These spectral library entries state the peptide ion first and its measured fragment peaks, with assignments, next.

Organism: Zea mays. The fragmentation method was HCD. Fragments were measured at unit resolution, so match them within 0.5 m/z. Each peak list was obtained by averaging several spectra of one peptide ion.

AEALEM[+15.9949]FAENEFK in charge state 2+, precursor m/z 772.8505
155.09	16	?
157.10	30	?
159.04	14	?
187.12	12	?
201.09	100	b2
228.09	13	?
243.10	19	?
272.05	94	b3
330.07	9	?
484.25	9	?
616.37	9	?
629.36	14	?
666.20	23	y5
757.40	15	?
861.35	6	b8-H2O
884.39	44	y7
885.33	16	y7 iso1
967.43	22	?
1031.38	24	y8
1060.53	16	?
1061.53	16	?
1096.41	24	?
1097.39	12	?
1160.38	31	y9
1161.36	17	y9 iso1
1210.56	5	?
1344.56	10	y11
Estimated confidence: 99%

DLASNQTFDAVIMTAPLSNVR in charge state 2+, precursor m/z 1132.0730
175.15	20	y1
201.17	14	a2
229.26	14	b2
274.25	13	y2
300.24	12	b3
475.36	12	y4
484.28	10	b5-NH3
629.40	10	b6
668.47	11	y6-NH3
685.51	100	y6
686.51	37	y6 iso1
713.43	11	b7-NH3
756.53	48	y7
757.54	15	y7 iso1
857.57	55	y8
858.58	19	y8 iso1
878.54	14	?
988.64	86	y9
989.60	42	y9 iso1
990.62	10	?
993.57	10	?
1046.61	10	b10-NH3
1101.71	97	y10
1102.69	50	y10 iso1
1103.70	13	?
1200.74	35	y11
1201.77	24	y11 iso1
1243.68	18	?
1244.69	12	?
1271.77	31	y12
1272.78	21	y12 iso1
1314.74	14	?
1315.73	11	?
1386.85	33	y13
1387.83	24	y13 iso1
1533.92	29	y14
1534.92	22	y14 iso1
1535.92	9	?
1634.98	21	y15
1635.99	19	y15 iso1
Estimated confidence: 99%